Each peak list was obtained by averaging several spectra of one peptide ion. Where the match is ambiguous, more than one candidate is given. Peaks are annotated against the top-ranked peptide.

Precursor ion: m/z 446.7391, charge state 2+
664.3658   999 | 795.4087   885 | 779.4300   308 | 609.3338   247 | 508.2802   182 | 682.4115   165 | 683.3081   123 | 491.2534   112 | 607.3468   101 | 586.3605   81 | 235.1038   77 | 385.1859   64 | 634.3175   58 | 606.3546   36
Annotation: y4 at 508.2802, y5 at 607.3468, y6 at 664.3658, y7 at 795.4087, b4 at 385.1859, y4-NH3 at 491.2534, int. SF at 235.1038
Peptide: PMGVVSFR
Estimated confidence: confident
Calculated monoisotopic mass: 891.4637 Da
Residues whose order the peaks leave open: V5-R8

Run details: The origin of the sample is Zea mays. Fragmentation was done with CID.